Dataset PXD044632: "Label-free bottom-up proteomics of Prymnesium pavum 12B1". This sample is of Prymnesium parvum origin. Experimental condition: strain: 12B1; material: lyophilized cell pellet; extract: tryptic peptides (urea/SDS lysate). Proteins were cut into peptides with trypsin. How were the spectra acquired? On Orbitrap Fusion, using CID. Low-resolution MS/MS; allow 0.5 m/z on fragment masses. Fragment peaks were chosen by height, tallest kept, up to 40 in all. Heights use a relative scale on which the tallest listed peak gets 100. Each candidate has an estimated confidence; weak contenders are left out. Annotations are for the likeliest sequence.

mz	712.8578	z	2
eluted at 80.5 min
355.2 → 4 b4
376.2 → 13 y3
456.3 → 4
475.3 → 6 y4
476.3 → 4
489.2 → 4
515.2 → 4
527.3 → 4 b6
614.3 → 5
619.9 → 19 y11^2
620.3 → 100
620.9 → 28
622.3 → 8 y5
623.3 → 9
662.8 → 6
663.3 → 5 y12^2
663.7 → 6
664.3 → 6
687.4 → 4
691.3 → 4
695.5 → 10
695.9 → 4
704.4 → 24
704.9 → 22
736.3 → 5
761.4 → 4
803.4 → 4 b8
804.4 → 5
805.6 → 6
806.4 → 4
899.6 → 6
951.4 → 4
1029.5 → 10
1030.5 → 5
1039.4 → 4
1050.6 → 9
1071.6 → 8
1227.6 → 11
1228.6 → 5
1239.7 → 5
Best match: VSPAGDYLFVSNR, almost certain, 99%
Modified residues: none
Bond coverage: 7 of 12
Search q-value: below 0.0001
Protein: 6-phosphogluconolactonase (AB1Y20_002024, A0AB34J895)
Protein's organism: Prymnesium parvum
Observed mass: 1423.701 Da
Stretches of unproven order: P3-A4, G5-D6, Y7-L8, S11-R13